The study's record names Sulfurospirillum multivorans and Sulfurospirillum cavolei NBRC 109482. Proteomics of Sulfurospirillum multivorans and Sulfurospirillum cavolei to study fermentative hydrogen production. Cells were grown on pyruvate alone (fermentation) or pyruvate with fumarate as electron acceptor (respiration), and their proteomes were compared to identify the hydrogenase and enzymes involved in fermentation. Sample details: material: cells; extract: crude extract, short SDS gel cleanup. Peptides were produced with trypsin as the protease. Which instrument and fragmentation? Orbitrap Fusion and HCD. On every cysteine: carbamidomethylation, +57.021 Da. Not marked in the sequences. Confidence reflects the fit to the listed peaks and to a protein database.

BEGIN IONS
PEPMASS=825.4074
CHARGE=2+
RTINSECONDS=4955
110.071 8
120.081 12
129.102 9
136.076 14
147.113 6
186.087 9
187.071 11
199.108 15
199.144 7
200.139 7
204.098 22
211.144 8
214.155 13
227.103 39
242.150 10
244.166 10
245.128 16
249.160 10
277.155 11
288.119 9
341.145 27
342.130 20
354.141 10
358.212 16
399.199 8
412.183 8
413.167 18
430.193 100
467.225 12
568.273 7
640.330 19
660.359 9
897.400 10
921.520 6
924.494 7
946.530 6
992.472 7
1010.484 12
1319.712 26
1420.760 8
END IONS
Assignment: YLFDETQLPLPENA (90%)
Modified residues: none | Chemical formula: C76H112N16O25 | Calculated monoisotopic mass: 1648.7985 Da | Intensity explained: 65% | Protein: Response regulator (SMUL_2907, A0AA86AR12) | Precursor neutral mass: 1648.800 Da | Stretches of unproven order: Y1-L2, F3-Q7, P9-L10, P11-E12, N13-A14
Fragment assignments:
ion	m/z
y4	430.193
internal PE	227.103
internal PEN	341.145
y2	204.098
y6	640.330
y4-NH3	413.167
internal PE-CO	199.108
Imm-Y	136.076
internal QL-CO	214.155
Imm-F	120.081
b8	1010.484
b2	277.155
y2-NH3	187.071
a2	249.160
b7	897.400
internal QL	242.150
y2-H2O	186.087
y4-H2O	412.183
internal LP	211.144
b8-H2O	992.472